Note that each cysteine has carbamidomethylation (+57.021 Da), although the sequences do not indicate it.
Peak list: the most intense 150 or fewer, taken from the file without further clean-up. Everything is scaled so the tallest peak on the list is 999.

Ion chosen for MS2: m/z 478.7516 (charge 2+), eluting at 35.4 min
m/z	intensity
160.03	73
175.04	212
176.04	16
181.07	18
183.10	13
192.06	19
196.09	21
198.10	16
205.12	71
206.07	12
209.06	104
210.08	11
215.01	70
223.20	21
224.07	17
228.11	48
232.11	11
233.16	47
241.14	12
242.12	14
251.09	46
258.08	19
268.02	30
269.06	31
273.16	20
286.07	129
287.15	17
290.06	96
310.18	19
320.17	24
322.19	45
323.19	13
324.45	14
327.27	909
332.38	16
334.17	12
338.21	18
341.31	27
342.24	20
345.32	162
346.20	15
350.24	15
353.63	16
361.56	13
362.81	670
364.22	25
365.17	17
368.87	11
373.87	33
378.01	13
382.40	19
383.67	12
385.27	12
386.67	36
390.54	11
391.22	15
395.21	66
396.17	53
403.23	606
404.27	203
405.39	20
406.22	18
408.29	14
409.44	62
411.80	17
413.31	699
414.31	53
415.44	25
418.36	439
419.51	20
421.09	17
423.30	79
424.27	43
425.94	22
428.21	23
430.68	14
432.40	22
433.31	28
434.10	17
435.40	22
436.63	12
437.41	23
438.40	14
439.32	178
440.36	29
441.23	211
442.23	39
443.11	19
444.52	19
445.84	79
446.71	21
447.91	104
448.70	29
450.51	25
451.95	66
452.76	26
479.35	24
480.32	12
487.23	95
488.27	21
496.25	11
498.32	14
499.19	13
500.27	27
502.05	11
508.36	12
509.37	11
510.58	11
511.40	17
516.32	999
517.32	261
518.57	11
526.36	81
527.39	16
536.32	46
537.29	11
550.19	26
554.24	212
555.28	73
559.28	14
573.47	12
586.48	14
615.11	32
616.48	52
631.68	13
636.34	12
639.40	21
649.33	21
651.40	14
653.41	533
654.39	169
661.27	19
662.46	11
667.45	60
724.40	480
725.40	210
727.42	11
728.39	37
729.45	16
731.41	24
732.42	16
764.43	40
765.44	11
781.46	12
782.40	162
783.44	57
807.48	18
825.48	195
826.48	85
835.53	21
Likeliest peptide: MTAHLIDR - confident
Mods: none | Bond coverage: 7 of 7 | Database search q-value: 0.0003 | Order not fixed by the main ion series: none
Peaks accounted for: y1 175.04, a2 205.12, b2-H2O 215.01, b2 233.16, y2-NH3 273.16, b3-H2O 286.07, y2 290.06, y5^2 327.27, y6^2 362.81, y3 403.23, y3 13C 404.27, y7^2 413.31, b4 441.23, b4 13C 442.23, y4 516.32, y4 13C 517.32, b5-H2O 536.32, b5-H2O 13C 537.29, b5 554.24, b5 13C 555.28, b6-H2O 649.33, y5 653.41, y5 13C 654.39, b6 667.45, y6 724.40, y6 13C 725.40, b7-H2O 764.43, b7-H2O 13C 765.44, b7 782.40, b7 13C 783.44, y7 825.48, y7 13C 826.48

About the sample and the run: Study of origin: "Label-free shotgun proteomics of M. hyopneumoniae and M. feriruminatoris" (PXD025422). Species listed for the study: Mesomycoplasma hyopneumoniae 232 and Mycoplasma feriruminatoris. Whole-proteome label-free shotgun comparison of a slow-growing mycoplasma (M. hyopneumoniae) and a fast-growing one (M. feriruminatoris) to study proteome features linked to growth rate. Cells of each species were grown in their own medium, lysed with urea or SDS buffer, with two biological replicates per condition and species. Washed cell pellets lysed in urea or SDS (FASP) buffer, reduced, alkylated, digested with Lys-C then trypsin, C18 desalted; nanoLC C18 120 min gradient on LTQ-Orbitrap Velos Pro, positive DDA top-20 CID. Digested with trypsin. The measurements used LTQ Orbitrap Velos as the mass spectrometer and CID for fragmentation. Fragment m/z values are accurate only to about 0.5.